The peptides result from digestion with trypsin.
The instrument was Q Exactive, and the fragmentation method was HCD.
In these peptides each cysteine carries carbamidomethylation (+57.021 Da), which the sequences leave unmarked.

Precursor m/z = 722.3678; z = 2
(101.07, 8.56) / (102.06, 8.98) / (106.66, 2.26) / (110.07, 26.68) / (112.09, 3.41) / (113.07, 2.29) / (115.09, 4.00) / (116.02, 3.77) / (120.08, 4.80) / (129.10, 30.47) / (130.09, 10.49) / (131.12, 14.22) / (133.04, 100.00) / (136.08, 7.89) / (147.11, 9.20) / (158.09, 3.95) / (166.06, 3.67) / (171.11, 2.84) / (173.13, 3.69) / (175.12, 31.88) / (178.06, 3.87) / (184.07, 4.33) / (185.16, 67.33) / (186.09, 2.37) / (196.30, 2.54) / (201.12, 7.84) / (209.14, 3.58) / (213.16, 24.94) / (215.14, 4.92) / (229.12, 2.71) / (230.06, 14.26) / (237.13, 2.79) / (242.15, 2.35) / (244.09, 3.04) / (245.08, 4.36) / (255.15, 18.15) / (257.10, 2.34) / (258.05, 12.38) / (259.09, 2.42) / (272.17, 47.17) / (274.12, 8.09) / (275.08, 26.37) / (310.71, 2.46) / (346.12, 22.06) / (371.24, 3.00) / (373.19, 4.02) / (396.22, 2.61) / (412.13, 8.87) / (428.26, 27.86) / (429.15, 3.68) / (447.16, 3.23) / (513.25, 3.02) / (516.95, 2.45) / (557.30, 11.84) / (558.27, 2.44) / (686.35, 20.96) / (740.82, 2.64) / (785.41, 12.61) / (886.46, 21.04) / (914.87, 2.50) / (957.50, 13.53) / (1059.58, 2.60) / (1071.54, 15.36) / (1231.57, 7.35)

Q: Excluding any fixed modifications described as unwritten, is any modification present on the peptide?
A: No.

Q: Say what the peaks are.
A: y1 +R = 175.12 | y2 +P = 272.17 | y3 +V = 371.24 | y4 +G = 428.26 | y5 +E = 557.30 | y6 +E = 686.35 | y7 +V = 785.41 | y8 +T = 886.46 | y9 +A = 957.50 | y10 +N = 1071.54 | y11 +C = 1231.57 | b2 +VL = 213.16 | b3 +C = 373.19 | b5 +NA = 558.27 | y1-NH3 = 158.09 | y2-NH3 = 255.15 | a2 = 185.16 | TV-CO internal = 173.13 | NA internal = 186.09 | TV internal = 201.12 | VE internal = 229.12 | EE internal = 259.09 | LC internal = 274.12 | CN internal = 275.08 | CNA internal = 346.12 | CNAT internal = 447.16 | immonium E = 102.06 | immonium R-NH3 = 112.09 | immonium C(cam) = 133.04

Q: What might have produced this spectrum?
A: VLCNATVEEGVPR [99%]

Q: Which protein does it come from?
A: Ribonuclease PH (rph, A0AAW4B2F6), residues 37 to 49.

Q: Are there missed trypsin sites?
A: No missed cleavages.

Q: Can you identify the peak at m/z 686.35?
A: The peak at m/z 686.35 is the ion y6, which here means the last 6 residues (EEGVPR), charge 1+.

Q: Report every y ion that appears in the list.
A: y1, y2, y3, y4, y5, y6, y7, y8, y9, y10 and y11.